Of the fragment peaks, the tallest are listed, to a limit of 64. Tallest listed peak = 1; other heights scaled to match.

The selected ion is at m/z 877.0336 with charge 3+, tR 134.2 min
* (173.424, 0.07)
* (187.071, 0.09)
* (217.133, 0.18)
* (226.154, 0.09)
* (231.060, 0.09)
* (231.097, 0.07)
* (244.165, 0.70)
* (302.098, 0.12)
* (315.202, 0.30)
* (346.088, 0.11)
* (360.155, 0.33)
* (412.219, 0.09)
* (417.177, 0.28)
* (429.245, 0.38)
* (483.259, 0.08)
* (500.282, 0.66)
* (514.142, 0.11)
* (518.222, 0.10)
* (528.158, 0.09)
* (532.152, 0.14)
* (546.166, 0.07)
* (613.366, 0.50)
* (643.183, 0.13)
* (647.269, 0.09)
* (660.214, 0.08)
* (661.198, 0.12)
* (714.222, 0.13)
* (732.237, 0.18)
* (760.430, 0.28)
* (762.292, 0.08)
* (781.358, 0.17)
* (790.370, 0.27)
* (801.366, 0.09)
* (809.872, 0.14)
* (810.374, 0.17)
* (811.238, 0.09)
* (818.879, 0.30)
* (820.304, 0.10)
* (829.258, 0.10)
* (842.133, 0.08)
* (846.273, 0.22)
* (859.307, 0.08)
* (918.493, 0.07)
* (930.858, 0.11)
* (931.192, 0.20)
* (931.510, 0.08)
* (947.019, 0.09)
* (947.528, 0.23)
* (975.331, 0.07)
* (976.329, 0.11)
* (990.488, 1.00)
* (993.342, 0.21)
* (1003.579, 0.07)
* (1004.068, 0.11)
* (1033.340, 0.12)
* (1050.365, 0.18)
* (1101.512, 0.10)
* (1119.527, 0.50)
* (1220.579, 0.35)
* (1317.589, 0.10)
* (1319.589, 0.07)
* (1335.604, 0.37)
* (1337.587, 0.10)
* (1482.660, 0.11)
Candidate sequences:
- ADDN[Deamidated]DEANFGPFDTEDDFLANAPK, probable
Modified residues: deamidation on N4
Chemical formula: C113H157N27O46
Calculated mass: 2628.0776 Da
Precursor mass error: +0.5 ppm
Intensity explained: 79%
Bonds covered: 19 of 23
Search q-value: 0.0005
Protein's organism: Enterocloster citroniae
Fragment annotation:
* (173.424, 0.07) = n/a
* (187.071, 0.09) = b2
* (217.133, 0.18) = n/a
* (226.154, 0.09) = y2-H2O
* (231.060, 0.09) = internal DD
* (231.097, 0.07) = internal TE
* (244.165, 0.70) = y2
* (302.098, 0.12) = b3
* (315.202, 0.30) = y3
* (346.088, 0.11) = internal DDN[Deamidated]
* (360.155, 0.33) = internal PFD
* (412.219, 0.09) = y4-NH3
* (417.177, 0.28) = internal GPFD
* (429.245, 0.38) = y4
* (483.259, 0.08) = y5-NH3
* (500.282, 0.66) = y5
* (514.142, 0.11) = b5-H2O
* (518.222, 0.10) = n/a
* (528.158, 0.09) = n/a
* (532.152, 0.14) = b5
* (546.166, 0.07) = n/a
* (613.366, 0.50) = y6
* (643.183, 0.13) = b6-H2O
* (647.269, 0.09) = n/a
* (660.214, 0.08) = n/a
* (661.198, 0.12) = b6
* (714.222, 0.13) = b7-H2O
* (732.237, 0.18) = b7
* (760.430, 0.28) = y7
* (762.292, 0.08) = n/a
* (781.358, 0.17) = y14-H2O 2+
* (790.370, 0.27) = y14 2+
* (801.366, 0.09) = n/a
* (809.872, 0.14) = y15-H2O 2+
* (810.374, 0.17) = y15-H2O 2+ 13C
* (811.238, 0.09) = n/a
* (818.879, 0.30) = y15 2+
* (820.304, 0.10) = n/a
* (829.258, 0.10) = n/a
* (842.133, 0.08) = n/a
* (846.273, 0.22) = b8
* (859.307, 0.08) = n/a
* (918.493, 0.07) = n/a
* (930.858, 0.11) = n/a
* (931.192, 0.20) = n/a
* (931.510, 0.08) = n/a
* (947.019, 0.09) = n/a
* (947.528, 0.23) = n/a
* (975.331, 0.07) = b9-H2O
* (976.329, 0.11) = n/a
* (990.488, 1.00) = y9
* (993.342, 0.21) = b9
* (1003.579, 0.07) = n/a
* (1004.068, 0.11) = n/a
* (1033.340, 0.12) = b10-NH3
* (1050.365, 0.18) = b10
* (1101.512, 0.10) = y10-H2O
* (1119.527, 0.50) = y10
* (1220.579, 0.35) = y11
* (1317.589, 0.10) = y12-H2O
* (1319.589, 0.07) = n/a
* (1335.604, 0.37) = y12
* (1337.587, 0.10) = n/a
* (1482.660, 0.11) = y13

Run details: Recorded for this sample: material: cell lysate; treatment: vehicle (DMSO); time: 4 h. Proteins were cut into peptides with trypsin. Data acquired on Orbitrap Fusion.